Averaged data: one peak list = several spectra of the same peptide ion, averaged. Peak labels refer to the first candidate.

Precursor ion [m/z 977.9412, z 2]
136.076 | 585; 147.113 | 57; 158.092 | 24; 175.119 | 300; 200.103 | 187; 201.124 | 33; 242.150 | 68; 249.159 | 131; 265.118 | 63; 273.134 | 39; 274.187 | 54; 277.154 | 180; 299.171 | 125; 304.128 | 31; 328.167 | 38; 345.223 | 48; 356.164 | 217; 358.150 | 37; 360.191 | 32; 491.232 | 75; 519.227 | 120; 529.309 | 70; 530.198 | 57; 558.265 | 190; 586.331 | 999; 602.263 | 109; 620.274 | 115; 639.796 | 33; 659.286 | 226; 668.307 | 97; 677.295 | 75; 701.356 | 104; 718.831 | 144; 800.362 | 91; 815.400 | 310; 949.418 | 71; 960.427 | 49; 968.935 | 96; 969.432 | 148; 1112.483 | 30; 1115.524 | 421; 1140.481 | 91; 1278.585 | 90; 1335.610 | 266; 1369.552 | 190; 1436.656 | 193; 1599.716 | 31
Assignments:
| m/z | ion |
|---|---|
| 175.12 | y1 +R |
| 274.19 | y2 +V |
| 345.22 | y3 +A |
| 529.31 | y5 +PS |
| 586.33 | y6 +G |
| 701.36 | y7 +D |
| 815.40 | y8 +N |
| 1115.52 | y10 +HY |
| 558.27 | y10(2+) |
| 1278.59 | y11 +Y |
| 639.80 | y11(2+) |
| 1335.61 | y12 +G |
| 668.31 | y12(2+) |
| 1436.66 | y13 +T |
| 718.83 | y13(2+) |
| 1599.72 | y14 +Y |
| 800.36 | y14(2+) |
| 356.16 | b3 +Q[-17.0265]ML |
| 519.23 | b4 +Y |
| 620.27 | b5 +T |
| 677.30 | b6 +G |
| 1140.48 | b9 +YHY |
| 1369.55 | b11 +ND |
| 158.09 | y1-NH3 |
| 602.26 | b5-H2O |
| 659.29 | b6-H2O |
| 328.17 | a3 |
| 491.23 | a4 |
| 1112.48 | a9 |
| 968.94 | p-H2O(2+) |
| 969.43 | p-NH3(2+) |
| 249.16 | internal-LY-CO |
| 265.12 | internal-YT |
| 277.15 | internal-LY |
| 358.15 | internal-GYH |
| 530.20 | internal-HYND |
| 136.08 | imm Y |
Candidate peptides: {"Q[-17.0265]MLYTGYHYNDGPSAVR": "99%"}
Mods: cyclisation to pyroglutamate on Q1
Formula: C87H123N23O27S
Monoisotopic mass: 1953.8679 Da
Matched intensity: 90%
Protein match: 1-deoxy-D-xylulose-5-phosphate synthase (dxs, P77488)

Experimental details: organism=Escherichia coli. Frag. method: HCD.